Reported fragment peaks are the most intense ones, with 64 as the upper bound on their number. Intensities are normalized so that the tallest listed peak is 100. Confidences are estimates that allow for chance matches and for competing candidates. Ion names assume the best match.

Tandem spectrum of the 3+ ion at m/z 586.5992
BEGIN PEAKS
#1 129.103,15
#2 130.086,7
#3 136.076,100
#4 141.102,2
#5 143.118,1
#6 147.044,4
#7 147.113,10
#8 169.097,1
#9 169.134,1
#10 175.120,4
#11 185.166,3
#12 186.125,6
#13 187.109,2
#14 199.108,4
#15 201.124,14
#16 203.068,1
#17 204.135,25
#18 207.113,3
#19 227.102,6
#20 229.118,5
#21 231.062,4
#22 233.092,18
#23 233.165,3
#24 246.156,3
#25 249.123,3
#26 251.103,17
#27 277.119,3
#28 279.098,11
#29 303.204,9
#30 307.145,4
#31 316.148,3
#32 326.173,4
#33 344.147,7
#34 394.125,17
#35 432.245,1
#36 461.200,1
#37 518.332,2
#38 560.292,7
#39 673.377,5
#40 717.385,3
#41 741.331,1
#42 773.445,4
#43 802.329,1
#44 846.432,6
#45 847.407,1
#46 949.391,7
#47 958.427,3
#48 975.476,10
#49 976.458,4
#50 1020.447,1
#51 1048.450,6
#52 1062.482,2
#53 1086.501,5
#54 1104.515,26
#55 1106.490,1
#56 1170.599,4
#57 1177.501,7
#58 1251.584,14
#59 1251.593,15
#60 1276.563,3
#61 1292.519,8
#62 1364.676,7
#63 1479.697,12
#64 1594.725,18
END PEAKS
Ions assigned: 129.103 -> y1-H2O+; 130.086 -> y1-NH3+; 136.076 -> imm. Y; 147.113 -> y1+; 186.125 -> y2-H2O+; 187.109 -> y2-NH3+; 201.124 -> internal DL-CO; 203.068 -> internal DD-CO; 204.135 -> y2+; 229.118 -> internal DL; 231.062 -> internal DD; 249.123 -> internal FE-CO; 251.103 -> a2+; 277.119 -> internal FE; 279.098 -> b2+; 303.204 -> y3+; 344.147 -> internal DDL; 394.125 -> b3+; 432.245 -> y4+; 717.385 -> y6+; 846.432 -> y7+; 975.476 -> y8+; 1086.501 -> y9-H2O+; 1104.515 -> y9+; 1251.584 -> y10+; 1364.676 -> y11+; 1479.697 -> y12+; 1594.725 -> y13+
Candidate sequences:
1. YDDLFEEEREEVGK: almost certain, 99%
Modified residues: none
Formula: C76H112N18O30
Calculated mass: 1756.7792 Da
Precursor error: -1.9 ppm
Intensity explained: 71%
Bond coverage: 12 of 13
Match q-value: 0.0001
Protein's organism: Verticillium dahliae
Order not fixed by the main ion series: R9-E10

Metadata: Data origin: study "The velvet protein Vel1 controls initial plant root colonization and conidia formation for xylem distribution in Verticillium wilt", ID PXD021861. The sample was prepared from Verticillium dahliae JR2. Conditions of this sample: strain: JR2; material: mycelium; medium: potato dextrose medium; time: 72 h growth; extract: GFP-Trap affinity pull-down. Protein digestion was performed with trypsin. Source instrument: Q Exactive HF. These are deconvoluted peaks, so an ion of higher charge, the precursor included, can appear at its 1+ m/z.